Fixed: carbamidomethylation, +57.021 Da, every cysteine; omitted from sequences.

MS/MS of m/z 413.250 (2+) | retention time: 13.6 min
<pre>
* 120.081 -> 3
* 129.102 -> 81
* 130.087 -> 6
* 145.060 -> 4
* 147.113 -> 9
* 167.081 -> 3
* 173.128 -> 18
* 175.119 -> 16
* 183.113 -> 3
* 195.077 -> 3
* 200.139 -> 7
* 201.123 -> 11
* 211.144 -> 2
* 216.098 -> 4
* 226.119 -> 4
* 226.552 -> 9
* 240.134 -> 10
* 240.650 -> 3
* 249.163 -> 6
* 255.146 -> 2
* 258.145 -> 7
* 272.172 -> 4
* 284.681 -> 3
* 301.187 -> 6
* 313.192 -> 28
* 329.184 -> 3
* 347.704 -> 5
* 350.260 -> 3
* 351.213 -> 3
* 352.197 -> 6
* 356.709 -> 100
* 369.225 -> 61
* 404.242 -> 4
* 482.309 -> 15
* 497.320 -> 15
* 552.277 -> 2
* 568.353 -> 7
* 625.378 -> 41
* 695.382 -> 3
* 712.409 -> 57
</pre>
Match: ISGAKPPR (prob. 0.99)
Modified residues: none; Formula: C36H64N12O10; Cleavages seen: 7 of 7; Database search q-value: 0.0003; Taxon: Fervidobacterium pennivorans; Order not fixed by the main ion series: none
What each peak is: 145.06 (int. SG), 173.13 (a2), 175.12 (y1), 183.11 (b2-H2O), 200.14 (int. AK), 201.12 (b2), 216.10 (int. SGA), 240.13 (b3-H2O), 240.65 (y4-NH3 2+), 249.16 (y4 2+), 255.15 (y2-NH3), 258.15 (b3), 272.17 (y2), 284.68 (y5 2+), 301.19 (a4), 313.19 (y6 2+), 329.18 (b4), 347.70 (y7-H2O 2+), 351.21 (y3-H2O), 352.20 (y3-NH3), 356.71 (y7 2+), 369.23 (y3), 404.24 (parent-H2O 2+), 497.32 (y4), 568.35 (y5), 625.38 (y6), 695.38 (y7-NH3), 712.41 (y7)

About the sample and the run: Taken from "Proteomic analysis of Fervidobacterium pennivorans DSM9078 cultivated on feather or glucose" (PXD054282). Origin (species): Fervidobacterium pennivorans DSM 9078. The sample: strain: DSM 9078; genome: CP003260. Protease: trypsin. Note that the instrument was Orbitrap Exploris 480.